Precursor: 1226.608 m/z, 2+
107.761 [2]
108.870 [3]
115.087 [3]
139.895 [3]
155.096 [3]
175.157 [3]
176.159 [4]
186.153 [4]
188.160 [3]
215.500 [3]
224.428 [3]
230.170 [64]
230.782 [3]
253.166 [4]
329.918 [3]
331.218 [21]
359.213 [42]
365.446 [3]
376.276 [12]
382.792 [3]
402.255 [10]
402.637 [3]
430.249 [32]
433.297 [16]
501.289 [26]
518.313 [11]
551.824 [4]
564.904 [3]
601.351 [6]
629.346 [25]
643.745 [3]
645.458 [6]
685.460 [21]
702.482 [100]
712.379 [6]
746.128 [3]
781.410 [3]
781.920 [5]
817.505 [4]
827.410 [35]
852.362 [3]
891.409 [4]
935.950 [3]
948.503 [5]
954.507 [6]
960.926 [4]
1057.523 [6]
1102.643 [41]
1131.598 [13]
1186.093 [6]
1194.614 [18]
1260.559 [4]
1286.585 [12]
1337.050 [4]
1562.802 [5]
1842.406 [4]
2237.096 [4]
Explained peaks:
376.276,y1 +K[TMT6plex]
433.297,y2 +G
702.482,y4 +LR
817.505,y5 +D
1102.643,y8 +GVE
781.410,y12²⁺
359.213,b1 +[TMT6plex]-E
430.249,b2 +A
501.289,b3 +A
629.346,b4 +Q
891.409,b6 +M[Oxidation]D
685.460,y4-NH3
712.379,b5-CH4SO
827.410,b6-CH4SO
1057.523,b8-CH4SO
1286.585,b10-CH4SO
331.218,a1
402.255,a2
601.351,a4
1194.614,p-CH4SO²⁺
230.170,intact tag
Rank 1: [TMT6plex]-EAAQM[Oxidation]DMVNDGVEDLRGK[TMT6plex] (0.90)
Modifications: a TMT 6/10/11-plex tag on the N-terminus, oxidation on M5 and a TMT 6/10/11-plex tag on K18
Molecular formula: C95[13C]8H172N26[15N]2O36S2
Theoretical neutral mass: 2451.2140 Da
Explained intensity: 77%
Species: Mus musculus
Residues whose order the peaks leave open: M5-D6, M7-D10, G11-E13, L15-R16

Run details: Material from Mus musculus was analysed. Recorded for this sample: strain: C57BL/6 background; material: tibialis anterior muscle; health: mixed: healthy and Duchenne muscular dystrophy models; time: 16 weeks of age; multiplexed genotypes: wild type, mdx, mdx52 (3 mice each); fraction: IEF fraction 22. Proteolysis: trypsin. Note that the data were acquired on Q Exactive with HCD fragmentation.